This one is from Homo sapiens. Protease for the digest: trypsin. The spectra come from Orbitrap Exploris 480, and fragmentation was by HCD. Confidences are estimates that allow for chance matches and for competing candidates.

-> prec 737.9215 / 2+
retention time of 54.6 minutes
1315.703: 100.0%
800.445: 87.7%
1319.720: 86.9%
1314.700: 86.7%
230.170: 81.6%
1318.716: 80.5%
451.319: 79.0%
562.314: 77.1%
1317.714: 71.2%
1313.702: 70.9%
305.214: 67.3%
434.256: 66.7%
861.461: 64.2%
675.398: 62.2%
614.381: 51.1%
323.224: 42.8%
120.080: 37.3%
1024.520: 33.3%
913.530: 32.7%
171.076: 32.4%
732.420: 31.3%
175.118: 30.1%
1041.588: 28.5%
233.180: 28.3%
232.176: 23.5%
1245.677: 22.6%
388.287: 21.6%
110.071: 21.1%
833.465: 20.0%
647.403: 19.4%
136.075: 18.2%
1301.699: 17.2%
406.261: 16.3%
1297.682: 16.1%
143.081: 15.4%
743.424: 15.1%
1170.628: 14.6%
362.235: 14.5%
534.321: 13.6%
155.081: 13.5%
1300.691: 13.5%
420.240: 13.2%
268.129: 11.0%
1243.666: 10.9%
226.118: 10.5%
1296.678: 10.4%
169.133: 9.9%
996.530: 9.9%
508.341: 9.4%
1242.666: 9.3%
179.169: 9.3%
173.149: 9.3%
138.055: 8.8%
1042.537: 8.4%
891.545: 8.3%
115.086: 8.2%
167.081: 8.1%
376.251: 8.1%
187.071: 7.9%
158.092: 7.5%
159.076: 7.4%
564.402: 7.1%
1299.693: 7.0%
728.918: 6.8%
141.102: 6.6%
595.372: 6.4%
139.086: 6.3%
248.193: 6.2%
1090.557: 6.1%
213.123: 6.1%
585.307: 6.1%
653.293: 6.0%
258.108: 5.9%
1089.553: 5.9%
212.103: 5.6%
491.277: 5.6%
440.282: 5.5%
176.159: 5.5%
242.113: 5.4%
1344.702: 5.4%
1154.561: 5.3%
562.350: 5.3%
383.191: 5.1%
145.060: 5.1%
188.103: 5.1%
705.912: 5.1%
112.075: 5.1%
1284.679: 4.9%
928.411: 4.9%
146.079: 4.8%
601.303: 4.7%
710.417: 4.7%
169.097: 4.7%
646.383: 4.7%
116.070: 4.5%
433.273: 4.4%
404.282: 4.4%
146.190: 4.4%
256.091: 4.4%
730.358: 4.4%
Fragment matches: y1 at 451.319, y2 at 614.381, y3 at 743.424, y4 at 800.445, y5 at 913.530, y6 at 1041.588, b1 at 434.256, b2 at 562.314, b3 at 675.398, b4 at 732.420, b5 at 861.461, b6 at 1024.520, a1 at 406.261, a2 at 534.321, a3 at 647.403, a5 at 833.465, a6 at 996.530, parent-H2O++ at 728.918, Y immonium at 136.075, cleaved tag at 305.214
Candidate sequences:
- (+304.21)-EQLGEYK(+304.21) (confidence 99%)
Calculated monoisotopic mass: 1473.8324 Da
Share of listed intensity explained: 38%
Protein match: Albumin (ALB, P02768)
Residues: 420-426
Organism: Homo sapiens
Termini: one end was not made by the enzyme